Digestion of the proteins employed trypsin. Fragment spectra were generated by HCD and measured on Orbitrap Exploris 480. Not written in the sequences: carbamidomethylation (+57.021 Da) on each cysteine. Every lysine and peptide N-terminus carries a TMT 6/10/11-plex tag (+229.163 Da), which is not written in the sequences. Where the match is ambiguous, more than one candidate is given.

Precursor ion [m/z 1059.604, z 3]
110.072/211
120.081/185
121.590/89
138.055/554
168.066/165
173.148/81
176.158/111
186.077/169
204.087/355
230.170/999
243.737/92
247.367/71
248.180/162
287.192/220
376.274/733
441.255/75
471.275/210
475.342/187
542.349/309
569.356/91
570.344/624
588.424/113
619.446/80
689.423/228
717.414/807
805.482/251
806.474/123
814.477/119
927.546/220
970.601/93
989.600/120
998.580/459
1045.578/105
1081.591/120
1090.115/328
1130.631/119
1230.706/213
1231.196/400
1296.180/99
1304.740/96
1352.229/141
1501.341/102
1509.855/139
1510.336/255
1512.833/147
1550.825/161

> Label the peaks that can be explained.
y1 +K 376.27
y2 +V 475.34
y3 +L 588.42
y5 +GC 805.48
y7 +AL 989.60
y14 1550.83
y18^2 1090.12
y21^2 +PLA 1230.71
b1 +G 287.19
b3 +PS 471.28
b4 +V 570.34
b5 +F 717.41
b6 +P 814.48
b7 +L 927.55
b8 +A 998.58
y18-NH3^2 1081.59
a4 542.35
immonium F 120.08
cleaved tag 230.17

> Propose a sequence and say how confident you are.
{"GPSVFPLAPSSKSTSGGTAALGCLVK": 0.99}

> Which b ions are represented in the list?
b1, b3, b4, b5, b6, b7 and b8.

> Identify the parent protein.
Immunoglobulin gamma-1 heavy chain (P0DOX5), residues 124 to 149 (shared; other genes: 1).

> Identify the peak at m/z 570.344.
m/z: 570.344 | Ion: b4 | Description: the first 4 residues (GPSV), charge 1+